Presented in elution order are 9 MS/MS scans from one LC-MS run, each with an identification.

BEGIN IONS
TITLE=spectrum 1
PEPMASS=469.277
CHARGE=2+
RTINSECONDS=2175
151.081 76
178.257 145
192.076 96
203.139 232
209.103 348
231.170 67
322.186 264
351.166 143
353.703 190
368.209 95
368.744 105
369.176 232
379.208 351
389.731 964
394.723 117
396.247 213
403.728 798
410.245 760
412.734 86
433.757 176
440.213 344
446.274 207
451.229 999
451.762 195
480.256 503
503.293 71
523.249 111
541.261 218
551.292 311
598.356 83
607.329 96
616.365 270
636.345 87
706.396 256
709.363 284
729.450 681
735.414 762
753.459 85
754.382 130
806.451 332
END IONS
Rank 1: AHIKDAVAL
Confidence: 0.99
Not ruled out: none
PTMs: none; Explained intensity: 37%
Annotation: 203.139 is y2, 209.103 is b2, 322.186 is b3, 368.209 is b7²⁺, 394.723 is b8-H2O²⁺, 403.728 is b8²⁺, 433.757 is y8²⁺, 598.356 is y6-H2O, 616.365 is y6, 636.345 is b6, 729.450 is y7, 735.414 is b7, 806.451 is b8
Likely interfering peptide: EVSAATGRF/2 at m/z 469.24, with 379.208 is y3, 480.256 is y4, 551.292 is y5, 709.363 is y7

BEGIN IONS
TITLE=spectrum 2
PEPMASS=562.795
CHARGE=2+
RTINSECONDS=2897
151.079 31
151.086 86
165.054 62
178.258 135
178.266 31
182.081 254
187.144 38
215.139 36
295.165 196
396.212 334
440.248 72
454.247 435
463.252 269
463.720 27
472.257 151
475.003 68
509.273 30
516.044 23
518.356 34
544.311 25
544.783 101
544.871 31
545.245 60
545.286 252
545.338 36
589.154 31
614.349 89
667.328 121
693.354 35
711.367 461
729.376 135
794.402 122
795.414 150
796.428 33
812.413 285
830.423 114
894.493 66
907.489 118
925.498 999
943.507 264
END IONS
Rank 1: ETVKDGVTLY
Confidence: 0.99
Not ruled out: none
PTMs: none; Explained intensity: 65%
Annotation: 182.081 is y1, 187.144 is TL-CO internal, 215.139 is TL internal, 295.165 is y2, 396.212 is y3, 440.248 is b4-H2O, 463.252 is b9-H2O²⁺, 472.257 is b9²⁺, 667.328 is y6, 711.367 is b7-H2O, 729.376 is b7, 812.413 is b8-H2O, 830.423 is b8, 894.493 is y8, 925.498 is b9-H2O, 943.507 is b9

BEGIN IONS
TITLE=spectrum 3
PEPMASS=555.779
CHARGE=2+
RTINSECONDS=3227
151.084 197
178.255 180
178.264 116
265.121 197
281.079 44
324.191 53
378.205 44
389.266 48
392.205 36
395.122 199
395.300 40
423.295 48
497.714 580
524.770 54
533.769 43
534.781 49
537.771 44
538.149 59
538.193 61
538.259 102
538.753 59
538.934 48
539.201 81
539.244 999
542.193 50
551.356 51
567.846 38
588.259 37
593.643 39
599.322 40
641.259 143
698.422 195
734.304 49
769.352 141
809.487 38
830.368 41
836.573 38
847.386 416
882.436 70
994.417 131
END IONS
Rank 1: EVIKVFNDM(ox)
Confidence: 0.99
Not ruled out: none
PTMs: oxidation on M9; Explained intensity: 19%
Annotation: 281.079 is y2, 324.191 is b3-H2O, 395.122 is y3, 542.193 is y4, 551.356 is b5-H2O, 641.259 is y5, 698.422 is b6-H2O, 769.352 is y6, 882.436 is y7

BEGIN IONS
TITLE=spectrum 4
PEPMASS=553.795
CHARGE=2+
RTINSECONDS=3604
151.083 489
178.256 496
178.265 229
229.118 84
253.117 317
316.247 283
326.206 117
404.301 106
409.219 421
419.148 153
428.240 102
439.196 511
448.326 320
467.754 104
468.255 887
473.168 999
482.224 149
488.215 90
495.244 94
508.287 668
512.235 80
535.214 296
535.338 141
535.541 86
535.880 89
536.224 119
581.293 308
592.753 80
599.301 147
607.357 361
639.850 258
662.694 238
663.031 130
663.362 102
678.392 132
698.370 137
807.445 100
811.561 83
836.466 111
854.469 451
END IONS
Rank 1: EAVEAVVRSF
Confidence: 0.99
Not ruled out: none
PTMs: none; Explained intensity: 33%
Annotation: 253.117 is y2, 409.219 is y3, 482.224 is b5-H2O, 508.287 is y4, 581.293 is b6-H2O, 599.301 is b6, 607.357 is y5, 678.392 is y6, 698.370 is b7, 807.445 is y7, 836.466 is b8-H2O, 854.469 is b8

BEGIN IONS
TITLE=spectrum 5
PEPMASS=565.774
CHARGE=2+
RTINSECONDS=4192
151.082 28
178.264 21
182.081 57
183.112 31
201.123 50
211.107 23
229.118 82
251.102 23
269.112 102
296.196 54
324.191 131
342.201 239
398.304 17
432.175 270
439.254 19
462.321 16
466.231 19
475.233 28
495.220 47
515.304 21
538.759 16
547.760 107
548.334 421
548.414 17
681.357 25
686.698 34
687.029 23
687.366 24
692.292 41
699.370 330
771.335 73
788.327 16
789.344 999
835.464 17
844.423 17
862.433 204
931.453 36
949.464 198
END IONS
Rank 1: EVIPPYYSY
Confidence: 0.99
Not ruled out: none
PTMs: none; Explained intensity: 75%
Annotation: 182.081 is y1, 201.123 is a2, 211.107 is b2-H2O, 229.118 is b2, 251.102 is y2-H2O, 269.112 is y2, 324.191 is b3-H2O, 342.201 is b3, 432.175 is y3, 439.254 is b4, 681.357 is b6-H2O, 692.292 is y5, 699.370 is b6, 771.335 is y6-H2O, 789.344 is y6, 844.423 is b7-H2O, 862.433 is b7, 931.453 is b8-H2O, 949.464 is b8

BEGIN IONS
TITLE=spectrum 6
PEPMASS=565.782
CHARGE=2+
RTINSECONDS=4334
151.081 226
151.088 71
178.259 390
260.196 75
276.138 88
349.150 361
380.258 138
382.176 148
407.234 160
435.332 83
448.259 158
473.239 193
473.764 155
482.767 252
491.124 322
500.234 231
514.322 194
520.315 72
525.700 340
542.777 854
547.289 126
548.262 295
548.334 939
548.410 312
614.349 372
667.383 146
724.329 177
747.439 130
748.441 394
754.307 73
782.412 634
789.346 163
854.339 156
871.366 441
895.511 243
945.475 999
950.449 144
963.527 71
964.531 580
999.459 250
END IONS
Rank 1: NAYDFIM(ox)KL
Confidence: 0.99
Not ruled out: none
PTMs: oxidation on M7; Explained intensity: 35%
Annotation: 260.196 is y2, 349.150 is b3, 407.234 is y3, 473.239 is y7²⁺, 500.234 is b8²⁺, 520.315 is y4, 667.383 is y5, 724.329 is b6, 782.412 is y6, 854.339 is b7-NH3, 871.366 is b7, 945.475 is y7, 999.459 is b8

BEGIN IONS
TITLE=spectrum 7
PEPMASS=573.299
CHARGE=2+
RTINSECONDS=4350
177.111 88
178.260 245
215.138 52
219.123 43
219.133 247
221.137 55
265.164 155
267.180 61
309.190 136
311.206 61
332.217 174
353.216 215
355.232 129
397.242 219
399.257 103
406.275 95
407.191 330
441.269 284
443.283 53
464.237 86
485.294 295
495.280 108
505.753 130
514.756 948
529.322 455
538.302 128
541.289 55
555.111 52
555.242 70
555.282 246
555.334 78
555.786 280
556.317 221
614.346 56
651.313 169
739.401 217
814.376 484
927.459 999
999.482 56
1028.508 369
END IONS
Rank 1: KDYPFYLTV
Confidence: 0.99
Not ruled out: none
PTMs: none; Explained intensity: 53%
Annotation: 215.138 is LT internal, 219.133 is y2, 332.217 is y3, 407.191 is b3, 464.237 is b7²⁺, 495.280 is y4, 505.753 is b8-H2O²⁺, 514.756 is b8²⁺, 651.313 is b5, 739.401 is y6, 814.376 is b6, 927.459 is b7, 999.482 is y8-H2O, 1028.508 is b8

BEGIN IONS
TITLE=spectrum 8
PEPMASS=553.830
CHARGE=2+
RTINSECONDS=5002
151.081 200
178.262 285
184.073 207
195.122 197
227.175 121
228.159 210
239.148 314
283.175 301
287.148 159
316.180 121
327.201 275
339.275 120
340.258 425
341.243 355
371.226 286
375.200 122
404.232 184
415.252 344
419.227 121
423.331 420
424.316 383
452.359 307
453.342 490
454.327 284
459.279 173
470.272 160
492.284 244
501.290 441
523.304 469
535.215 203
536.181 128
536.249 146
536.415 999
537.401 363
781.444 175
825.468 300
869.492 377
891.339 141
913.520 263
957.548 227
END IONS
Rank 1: LLLLM(ox)FEVL
Confidence: 0.90
Not ruled out: none
PTMs: oxidation on M5; Explained intensity: 11%
Annotation: 227.175 is b2, 340.258 is b3, 453.342 is b4, 957.548 is b8-H2O

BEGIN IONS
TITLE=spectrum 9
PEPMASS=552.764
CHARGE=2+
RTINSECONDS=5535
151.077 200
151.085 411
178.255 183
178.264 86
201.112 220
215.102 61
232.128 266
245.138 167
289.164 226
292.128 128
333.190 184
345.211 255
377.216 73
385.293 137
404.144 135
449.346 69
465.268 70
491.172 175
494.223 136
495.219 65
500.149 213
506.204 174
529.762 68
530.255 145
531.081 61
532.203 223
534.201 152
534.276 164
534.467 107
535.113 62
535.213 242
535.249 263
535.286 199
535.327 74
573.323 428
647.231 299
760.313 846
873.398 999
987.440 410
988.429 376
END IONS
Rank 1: (pyro)-QEYQDLLNV
Confidence: 0.99
Not ruled out: none
PTMs: cyclisation to pyroglutamate on the N-terminus; Explained intensity: 46%
Annotation: 215.102 is y2-NH3, 232.128 is y2, 292.128 is YQ internal, 345.211 is y3, 404.144 is b3, 532.203 is b4, 573.323 is y5, 647.231 is b5, 760.313 is b6, 873.398 is b7, 987.440 is b8

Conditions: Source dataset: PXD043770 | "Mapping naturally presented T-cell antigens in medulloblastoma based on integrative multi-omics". The sample material stems from Homo sapiens. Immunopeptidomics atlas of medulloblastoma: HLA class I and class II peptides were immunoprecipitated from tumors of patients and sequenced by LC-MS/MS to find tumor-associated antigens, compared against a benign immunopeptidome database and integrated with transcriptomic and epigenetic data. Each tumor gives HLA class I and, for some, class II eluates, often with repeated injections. Sample conditions: material: brain tumor tissue; clinical group: medulloblastoma; extract: HLA class I immunoprecipitation (W6/32). Enzyme: none (no digestion step). Setup: Orbitrap Fusion Lumos, CID.